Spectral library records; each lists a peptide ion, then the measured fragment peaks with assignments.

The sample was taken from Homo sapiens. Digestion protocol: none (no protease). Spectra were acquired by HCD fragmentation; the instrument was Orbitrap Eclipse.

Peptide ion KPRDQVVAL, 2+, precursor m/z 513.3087
mz: 110.071 int: 33
mz: 132.102 int: 36 assignment: y1
mz: 140.118 int: 17
mz: 143.118 int: 17
mz: 155.118 int: 15
mz: 157.097 int: 26
mz: 183.113 int: 16
mz: 185.092 int: 14
mz: 200.140 int: 42
mz: 203.139 int: 43 assignment: y2
mz: 226.155 int: 95 assignment: b2
mz: 297.193 int: 15
mz: 340.199 int: 17
mz: 348.712 int: 57
mz: 354.198 int: 15 assignment: b6-17^2+
mz: 354.251 int: 16
mz: 362.710 int: 70 assignment: b6^2+
mz: 382.234 int: 16
mz: 384.231 int: 21
mz: 398.246 int: 52
mz: 403.731 int: 16 assignment: b7-17^2+
mz: 412.244 int: 100 assignment: b7^2+
mz: 447.761 int: 48 assignment: b8^2+
mz: 454.268 int: 17
mz: 481.800 int: 26
mz: 496.326 int: 20
mz: 504.302 int: 21 assignment: parent-18^2+
mz: 504.796 int: 17 assignment: parent-17^2+
mz: 625.341 int: 14 assignment: b5
mz: 696.419 int: 17 assignment: a6
mz: 707.385 int: 14 assignment: b6-17
mz: 724.413 int: 62 assignment: b6
mz: 763.461 int: 14
mz: 783.429 int: 21
mz: 795.474 int: 16
mz: 823.480 int: 46 assignment: b7
mz: 842.439 int: 14
mz: 894.519 int: 23 assignment: b8
mz: 896.513 int: 17
mz: 897.512 int: 26 assignment: y8
How sure: almost certain, 99%

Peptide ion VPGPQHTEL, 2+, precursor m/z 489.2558
mz: 110.071 int: 12 assignment: imm(H)
mz: 129.102 int: 87
mz: 132.102 int: 16 assignment: y1
mz: 140.118 int: 7
mz: 150.058 int: 10
mz: 155.082 int: 11 assignment: internal PG
mz: 169.134 int: 16 assignment: a2
mz: 197.128 int: 14 assignment: b2
mz: 200.139 int: 8
mz: 226.155 int: 18 assignment: a3
mz: 231.098 int: 11 assignment: internal TE
mz: 243.134 int: 18 assignment: y2-18
mz: 300.649 int: 15
mz: 309.654 int: 15
mz: 352.162 int: 6
mz: 360.178 int: 10
mz: 365.170 int: 20
mz: 374.175 int: 50
mz: 380.194 int: 9 assignment: internal PGPQ
mz: 383.181 int: 9
mz: 418.996 int: 6
mz: 420.200 int: 9 assignment: internal GPQH
mz: 430.717 int: 36 assignment: y8-18^2+
mz: 439.722 int: 100 assignment: y8^2+
mz: 481.242 int: 9 assignment: y4-18
mz: 499.251 int: 13 assignment: y4
mz: 517.252 int: 18 assignment: internal PGPQH
mz: 521.247 int: 7
mz: 572.299 int: 9
mz: 600.289 int: 10
mz: 650.290 int: 9
mz: 664.857 int: 11
mz: 714.893 int: 6
mz: 724.363 int: 10 assignment: y6
mz: 729.390 int: 7
mz: 747.343 int: 10
mz: 756.351 int: 6
mz: 763.373 int: 15 assignment: y7-18
mz: 781.384 int: 33 assignment: y7
mz: 800.460 int: 9
How sure: almost certain, 99%